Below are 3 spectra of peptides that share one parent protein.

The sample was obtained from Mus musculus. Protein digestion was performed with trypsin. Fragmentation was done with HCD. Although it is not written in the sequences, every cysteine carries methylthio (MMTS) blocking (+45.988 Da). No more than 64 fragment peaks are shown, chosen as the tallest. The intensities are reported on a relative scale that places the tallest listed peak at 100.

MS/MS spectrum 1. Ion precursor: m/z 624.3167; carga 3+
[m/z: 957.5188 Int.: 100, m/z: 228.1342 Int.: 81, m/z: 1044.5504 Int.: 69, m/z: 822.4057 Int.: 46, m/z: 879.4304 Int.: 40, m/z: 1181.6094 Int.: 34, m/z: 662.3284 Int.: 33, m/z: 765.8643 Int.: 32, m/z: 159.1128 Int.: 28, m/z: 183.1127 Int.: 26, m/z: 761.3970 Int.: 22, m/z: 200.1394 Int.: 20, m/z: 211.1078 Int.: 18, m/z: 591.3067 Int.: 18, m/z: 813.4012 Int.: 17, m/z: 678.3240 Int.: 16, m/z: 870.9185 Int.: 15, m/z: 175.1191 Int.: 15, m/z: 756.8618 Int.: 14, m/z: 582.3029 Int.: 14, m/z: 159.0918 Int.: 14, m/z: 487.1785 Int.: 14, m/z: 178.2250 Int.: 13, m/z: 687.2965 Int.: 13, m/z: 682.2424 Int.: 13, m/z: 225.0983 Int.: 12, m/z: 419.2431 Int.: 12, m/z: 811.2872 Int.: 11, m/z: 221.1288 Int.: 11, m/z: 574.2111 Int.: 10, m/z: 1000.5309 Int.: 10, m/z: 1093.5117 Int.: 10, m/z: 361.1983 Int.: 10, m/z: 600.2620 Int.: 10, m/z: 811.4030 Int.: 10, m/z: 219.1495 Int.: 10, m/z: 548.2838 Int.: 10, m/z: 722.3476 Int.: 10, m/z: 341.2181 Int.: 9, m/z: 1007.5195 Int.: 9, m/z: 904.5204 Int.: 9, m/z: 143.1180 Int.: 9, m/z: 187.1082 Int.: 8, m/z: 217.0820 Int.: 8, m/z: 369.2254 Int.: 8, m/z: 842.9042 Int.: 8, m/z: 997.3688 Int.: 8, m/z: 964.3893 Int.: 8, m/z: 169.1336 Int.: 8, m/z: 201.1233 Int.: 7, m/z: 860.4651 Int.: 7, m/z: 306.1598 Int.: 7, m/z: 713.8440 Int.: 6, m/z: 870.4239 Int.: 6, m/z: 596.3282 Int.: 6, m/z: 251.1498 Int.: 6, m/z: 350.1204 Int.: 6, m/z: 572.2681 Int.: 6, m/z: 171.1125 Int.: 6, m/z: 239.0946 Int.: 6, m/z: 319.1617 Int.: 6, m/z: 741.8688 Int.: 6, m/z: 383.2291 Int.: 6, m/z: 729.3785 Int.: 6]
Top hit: LNLSCIHSPVVNELMR, probability 99%
Annotation: 175.1191 y1; 183.1127 int(LS-18); 200.1394 a2; 201.1233 int(LS); 211.1078 b2-17; 225.0983 int(HS); 228.1342 b2; 251.1498 int(IH); 306.1598 y2; 341.2181 b3; 350.1204 int(LSC); 383.2291 int(SPVV); 419.2431 y3; 487.1785 int(SCIH); 548.2838 y4; 582.3029 y10-18^2; 591.3067 y10^2; 662.3284 y5; 722.3476 y12^2; 756.8618 y13-18^2; 761.3970 y6; 765.8643 y13^2; 813.4012 y14-18^2; 822.4057 y14^2; 860.4651 y7; 870.4239 y15-18^2; 870.9185 y15-17^2; 879.4304 y15^2; 957.5188 y8; 1044.5504 y9; 1093.5117 b10-17; 1181.6094 y10

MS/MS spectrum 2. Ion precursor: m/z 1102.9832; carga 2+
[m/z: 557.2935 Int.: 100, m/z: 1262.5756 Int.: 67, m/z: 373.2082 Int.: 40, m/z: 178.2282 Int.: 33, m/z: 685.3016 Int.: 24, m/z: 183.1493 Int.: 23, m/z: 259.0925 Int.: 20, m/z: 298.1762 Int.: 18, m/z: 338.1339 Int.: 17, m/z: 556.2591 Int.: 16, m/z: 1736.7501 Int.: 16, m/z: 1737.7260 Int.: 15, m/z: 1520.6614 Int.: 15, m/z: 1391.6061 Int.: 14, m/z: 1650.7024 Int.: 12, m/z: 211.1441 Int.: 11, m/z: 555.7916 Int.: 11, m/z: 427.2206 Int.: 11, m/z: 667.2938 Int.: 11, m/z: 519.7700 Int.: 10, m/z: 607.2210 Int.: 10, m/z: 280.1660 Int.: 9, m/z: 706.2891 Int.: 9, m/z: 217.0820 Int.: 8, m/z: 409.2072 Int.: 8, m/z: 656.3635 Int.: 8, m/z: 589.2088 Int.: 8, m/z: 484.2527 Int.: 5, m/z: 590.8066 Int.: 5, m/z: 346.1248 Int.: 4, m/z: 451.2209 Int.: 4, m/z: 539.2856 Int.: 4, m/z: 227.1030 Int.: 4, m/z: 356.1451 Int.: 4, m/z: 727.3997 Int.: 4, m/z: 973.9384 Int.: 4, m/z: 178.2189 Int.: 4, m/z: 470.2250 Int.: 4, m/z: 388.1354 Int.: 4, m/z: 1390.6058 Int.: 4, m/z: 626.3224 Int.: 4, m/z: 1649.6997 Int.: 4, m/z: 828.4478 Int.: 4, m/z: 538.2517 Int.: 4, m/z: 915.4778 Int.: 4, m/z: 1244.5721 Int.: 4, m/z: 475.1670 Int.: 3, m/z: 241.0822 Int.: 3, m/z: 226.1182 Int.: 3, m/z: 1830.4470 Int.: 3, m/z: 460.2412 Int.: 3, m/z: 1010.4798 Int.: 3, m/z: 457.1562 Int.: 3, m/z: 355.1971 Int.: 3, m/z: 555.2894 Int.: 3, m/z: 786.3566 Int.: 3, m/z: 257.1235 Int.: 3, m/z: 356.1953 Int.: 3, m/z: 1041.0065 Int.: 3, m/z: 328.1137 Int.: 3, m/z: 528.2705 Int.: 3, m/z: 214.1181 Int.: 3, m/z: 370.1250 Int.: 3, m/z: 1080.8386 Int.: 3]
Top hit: EEPLSEEEPCTSTAVPSPEK, probability 99%
Annotation: 183.1493 int(PL-28); 211.1441 int(PL); 217.0820 int(SE); 227.1030 int(EP); 241.0822 b2-18; 259.0925 b2; 280.1660 int(PLS-18); 298.1762 int(PLS); 328.1137 int(SEE-18); 338.1339 b3-18; 346.1248 int(SEE); 355.1971 y3-18; 356.1451 b3; 370.1250 int(EEE-18); 373.2082 y3; 388.1354 int(EEE); 427.2206 int(EPLS); 451.2209 b4-18; 460.2412 y4; 475.1670 int(SEEE); 528.2705 a5; 538.2517 b5-18; 539.2856 y5-18; 556.2591 b5; 557.2935 y5; 607.2210 int(PCTSTA); 656.3635 y6; 667.2938 b6-18; 685.3016 b6; 727.3997 y7; 828.4478 y8; 915.4778 y9; 973.9384 y18^2; 1244.5721 y12-18; 1262.5756 y12; 1391.6061 y13; 1520.6614 y14; 1649.6997 y15; 1736.7501 y16

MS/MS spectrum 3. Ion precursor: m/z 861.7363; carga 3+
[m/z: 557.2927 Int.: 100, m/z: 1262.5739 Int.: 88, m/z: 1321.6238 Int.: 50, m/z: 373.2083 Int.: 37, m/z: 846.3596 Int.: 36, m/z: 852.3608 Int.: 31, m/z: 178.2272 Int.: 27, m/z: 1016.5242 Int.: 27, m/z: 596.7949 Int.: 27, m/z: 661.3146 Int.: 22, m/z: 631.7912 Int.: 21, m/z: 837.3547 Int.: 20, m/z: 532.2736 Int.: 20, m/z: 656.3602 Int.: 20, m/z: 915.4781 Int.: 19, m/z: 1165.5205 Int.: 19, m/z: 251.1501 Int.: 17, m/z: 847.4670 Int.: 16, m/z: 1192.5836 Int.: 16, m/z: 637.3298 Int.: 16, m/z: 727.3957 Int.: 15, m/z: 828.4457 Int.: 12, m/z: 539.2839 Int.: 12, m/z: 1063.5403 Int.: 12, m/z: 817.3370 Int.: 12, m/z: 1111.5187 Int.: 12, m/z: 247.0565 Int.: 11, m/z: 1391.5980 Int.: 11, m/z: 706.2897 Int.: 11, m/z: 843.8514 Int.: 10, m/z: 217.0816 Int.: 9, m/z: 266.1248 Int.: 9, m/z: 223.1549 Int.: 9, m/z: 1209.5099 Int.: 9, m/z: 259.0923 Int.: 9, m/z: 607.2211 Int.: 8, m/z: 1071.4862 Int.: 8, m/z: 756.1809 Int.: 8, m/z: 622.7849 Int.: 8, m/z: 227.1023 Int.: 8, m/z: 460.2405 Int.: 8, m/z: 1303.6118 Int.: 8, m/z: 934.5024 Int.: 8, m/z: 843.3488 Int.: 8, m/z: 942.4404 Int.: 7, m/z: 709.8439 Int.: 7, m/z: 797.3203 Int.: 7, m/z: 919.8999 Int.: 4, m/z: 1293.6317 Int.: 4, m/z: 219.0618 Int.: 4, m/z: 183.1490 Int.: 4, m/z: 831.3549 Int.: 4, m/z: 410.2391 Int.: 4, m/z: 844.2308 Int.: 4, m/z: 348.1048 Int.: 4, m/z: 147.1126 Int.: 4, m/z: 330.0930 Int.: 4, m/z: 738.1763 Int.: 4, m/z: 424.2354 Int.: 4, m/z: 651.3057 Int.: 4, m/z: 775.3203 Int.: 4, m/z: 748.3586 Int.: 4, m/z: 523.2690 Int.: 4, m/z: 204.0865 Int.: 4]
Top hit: HIKEEPLSEEEPCTSTAVPSPEK, probability 99%
Annotation: 147.1126 y1; 217.0816 int(SE); 219.0618 int(PC-28); 223.1549 a2; 227.1023 int(EP); 247.0565 int(PC); 251.1501 b2; 259.0923 int(EE); 330.0930 int(PCT-18); 348.1048 int(PCT); 373.2083 y3; 424.2354 b7^2; 460.2405 y4; 523.2690 b9-18^2; 532.2736 b9^2; 539.2839 y5-18; 557.2927 y5; 596.7949 b10^2; 607.2211 int(PCTSTA); 622.7849 y12-18^2; 631.7912 y12^2; 637.3298 b5; 656.3602 y6; 661.3146 b11^2; 709.8439 b12^2; 727.3957 y7; 828.4457 y8; 847.4670 b7; 915.4781 y9; 919.8999 b16-18^2; 934.5024 b8; 1016.5242 y10; 1063.5403 b9; 1165.5205 y11; 1192.5836 b10; 1262.5739 y12; 1293.6317 a11; 1303.6118 b11-18; 1321.6238 b11

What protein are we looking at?
Nucleolar protein 58 (Nop58, Q6DFW4).

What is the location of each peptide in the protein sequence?
LNLSCIHSPVVNELMR (102-117), HIKEEPLSEEEPCTSTAVPSPEK (502-524), EEPLSEEEPCTSTAVPSPEK (505-524).

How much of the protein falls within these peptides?
They cover 7% of the protein, 39 of its 536 residues.